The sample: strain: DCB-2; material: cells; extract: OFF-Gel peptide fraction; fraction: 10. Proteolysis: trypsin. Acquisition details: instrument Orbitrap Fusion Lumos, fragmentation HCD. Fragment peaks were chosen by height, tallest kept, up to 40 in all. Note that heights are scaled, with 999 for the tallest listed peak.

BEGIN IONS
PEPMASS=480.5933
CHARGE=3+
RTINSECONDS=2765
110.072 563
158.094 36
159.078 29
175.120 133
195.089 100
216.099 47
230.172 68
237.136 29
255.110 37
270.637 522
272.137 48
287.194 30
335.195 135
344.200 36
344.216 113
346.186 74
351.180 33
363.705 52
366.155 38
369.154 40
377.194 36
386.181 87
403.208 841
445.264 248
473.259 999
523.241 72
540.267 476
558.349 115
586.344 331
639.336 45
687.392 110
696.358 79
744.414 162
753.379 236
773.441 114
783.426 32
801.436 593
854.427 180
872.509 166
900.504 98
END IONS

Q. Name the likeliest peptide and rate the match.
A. [TMT6plex]-GGEITGGVHGGNR
Assignment confidence: 0.99

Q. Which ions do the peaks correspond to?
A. 175.120 (y1+ +R), 346.186 (y3+ +GN), 403.208 (y4+ +G), 540.267 (y5+ +H), 270.637 (y5++), 639.336 (y6+ +V), 696.358 (y7+ +G), 753.379 (y8+ +G), 377.194 (y8++), 854.427 (y9+ +T), 287.194 (b1+ +[TMT6plex]-G), 344.216 (b2+ +G), 473.259 (b3+ +E), 586.344 (b4+ +I), 687.392 (b5+ +T), 744.414 (b6+ +G), 801.436 (b7+ +G), 900.504 (b8+ +V), 158.094 (y1-NH3+), 272.137 (y2-NH3+), 386.181 (y4-NH3+), 523.241 (y5-NH3+), 783.426 (b7-H2O+), 445.264 (a3+), 558.349 (a4+), 773.441 (a7+), 872.509 (a8+), 159.078 (int TG), 195.089 (int HG), 216.099 (int TGG), 237.136 (int VH), 351.180 (int GGVH), 366.155 (int HGGN), 110.072 (imm(H)), 230.172 (cleaved tag)

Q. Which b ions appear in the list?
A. b1, b2, b3, b4, b5, b6, b7 and b8.

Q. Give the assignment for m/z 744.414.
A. Identity of m/z 744.414: b6+ - the first 6 residues (GGEITG), charge 1+.